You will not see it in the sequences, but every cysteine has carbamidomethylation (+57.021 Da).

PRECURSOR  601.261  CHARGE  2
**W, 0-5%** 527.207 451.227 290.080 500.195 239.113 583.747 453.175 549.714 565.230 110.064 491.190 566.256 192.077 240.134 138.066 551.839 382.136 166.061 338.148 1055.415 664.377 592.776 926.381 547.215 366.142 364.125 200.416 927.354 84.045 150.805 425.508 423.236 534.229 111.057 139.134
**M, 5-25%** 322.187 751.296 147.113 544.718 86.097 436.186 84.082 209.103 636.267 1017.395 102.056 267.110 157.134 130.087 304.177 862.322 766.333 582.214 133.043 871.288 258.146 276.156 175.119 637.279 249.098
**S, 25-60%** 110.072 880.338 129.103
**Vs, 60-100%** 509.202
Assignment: LAHEDAECEK
Match confidence: confident
Alternative assignments: none in contention
Explained intensity: 88%
Bonds covered: 9 of 9
Order not fixed by the main ion series: none
Annotation: E-H2O immonium 84.05; K-NH3 immonium 84.08; L/I immonium 86.10; E immonium 102.06; H immonium 110.07; y1-H2O 129.10; y1-NH3 130.09; C(cam) immonium 133.04; y1 147.11; a2 157.13; int AH 209.10; int HE-CO 239.11; int HE-H2O 249.10; y2-H2O 258.15; int HE 267.11; y2 276.16; int EC 290.08; b3-H2O 304.18; b3 322.19; int AHE 338.15; int HED-H2O 364.13; int HED 382.14; a4 423.24; y3 436.19; b4 451.23; int AHED 453.18; y8-H2O 2+ 500.20; y8 2+ 509.20; y9 2+ 544.72; y4-H2O 547.22; y4 565.23; b5 566.26; y5 636.27; y6 751.30; b7 766.33; y7-H2O 862.32; y7 880.34; y8 1017.40; b9 1055.42

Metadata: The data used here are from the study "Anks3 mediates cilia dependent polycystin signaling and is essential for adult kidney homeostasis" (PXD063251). The sample was taken from Mus musculus. Sample details: strain: Pkd1 flox/flox; Pax8rtTA; TetOCre; material: primary kidney cell culture; extract: anti-Anks3 immunoprecipitate, 75 kDa gel band. Protease used: trypsin. Instrument of acquisition: Q Exactive Plus.